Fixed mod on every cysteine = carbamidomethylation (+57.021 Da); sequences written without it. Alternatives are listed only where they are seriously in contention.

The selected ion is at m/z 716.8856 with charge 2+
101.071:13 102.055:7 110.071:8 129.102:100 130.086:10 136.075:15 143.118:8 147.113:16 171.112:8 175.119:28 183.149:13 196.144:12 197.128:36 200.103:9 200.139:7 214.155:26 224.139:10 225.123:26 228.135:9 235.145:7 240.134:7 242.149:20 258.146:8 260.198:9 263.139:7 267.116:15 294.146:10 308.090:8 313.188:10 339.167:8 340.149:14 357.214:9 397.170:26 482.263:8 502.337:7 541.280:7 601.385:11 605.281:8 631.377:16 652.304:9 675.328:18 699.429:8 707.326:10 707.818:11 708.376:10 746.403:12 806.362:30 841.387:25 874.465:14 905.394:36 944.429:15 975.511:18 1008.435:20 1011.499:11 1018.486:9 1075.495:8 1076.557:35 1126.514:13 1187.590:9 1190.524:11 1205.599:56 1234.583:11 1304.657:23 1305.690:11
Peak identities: 175.119: y1 +R; 502.337: y4 +LLT; 631.377: y5 +E; 746.403: y6 +D; 874.465: y7 +Q; 975.511: y8 +T; 1076.557: y9 +T; 1205.599: y10 +E; 1304.657: y11 +V; 357.214: b3 +KVE; 1187.590: y10-H2O; 708.376: prec-NH3++; 101.071: imm Q; 102.055: imm E
Match: KVETTQDELLTR [99%]
PTMs: none
Formula: C60H105N17O23
Calculated mass: 1431.7569 Da
Share of listed intensity explained: 25%
Species: Danio rerio
Precursor neutral mass: 1431.757 Da
Residues whose order the peaks leave open: L9-T11

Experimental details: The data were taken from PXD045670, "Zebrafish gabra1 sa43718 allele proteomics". The biological source of the sample is Danio rerio. Experimental condition: material: whole brain homogenate. Enzyme used for proteolysis: trypsin. MS/MS acquired on Q Exactive.